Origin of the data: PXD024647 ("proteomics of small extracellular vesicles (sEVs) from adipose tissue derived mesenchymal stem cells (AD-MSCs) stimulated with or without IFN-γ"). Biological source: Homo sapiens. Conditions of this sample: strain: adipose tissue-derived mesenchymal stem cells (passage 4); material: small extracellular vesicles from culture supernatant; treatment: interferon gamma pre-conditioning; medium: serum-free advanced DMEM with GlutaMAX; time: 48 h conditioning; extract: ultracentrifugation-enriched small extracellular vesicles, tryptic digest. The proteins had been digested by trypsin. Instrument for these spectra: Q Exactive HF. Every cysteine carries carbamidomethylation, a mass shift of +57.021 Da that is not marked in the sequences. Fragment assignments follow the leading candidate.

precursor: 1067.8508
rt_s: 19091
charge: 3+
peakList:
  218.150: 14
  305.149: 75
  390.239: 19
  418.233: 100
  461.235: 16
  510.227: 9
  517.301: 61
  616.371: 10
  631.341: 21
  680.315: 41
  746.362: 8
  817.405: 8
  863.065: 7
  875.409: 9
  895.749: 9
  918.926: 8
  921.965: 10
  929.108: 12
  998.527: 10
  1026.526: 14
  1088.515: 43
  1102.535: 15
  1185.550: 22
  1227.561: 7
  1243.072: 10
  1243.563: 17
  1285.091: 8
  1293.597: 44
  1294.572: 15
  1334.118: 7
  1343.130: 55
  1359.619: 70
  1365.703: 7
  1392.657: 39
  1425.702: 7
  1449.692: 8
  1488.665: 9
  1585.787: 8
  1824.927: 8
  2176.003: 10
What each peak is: y2 (218.150); y4 (461.235); y6 (631.341); y7 (746.362); y8 (875.409); y11 (1102.535); y13 (1359.619); y13++ (680.315); y14 (1488.665); y17++ (918.926); y20 (2176.003); y20++ (1088.515); y22++ (1185.550); y23++ (1243.072); y24++ (1293.597); y25++ (1343.130); y26++ (1392.657); b2 (305.149); b3 (418.233); b4 (517.301); b5 (616.371); b9 (1026.526); b12 (1365.703); b14 (1585.787); b16++ (921.965); y25-H2O++ (1334.118); b16-H2O (1824.927); a3 (390.239); a9 (998.527); y23++ 13C (1243.563)
Likeliest peptide: [+27.9949]-YLIVVTDGHPLEGYKEPCGGLEDAVNEAK - likely, 80%
Precursor neutral mass: 3200.531 Da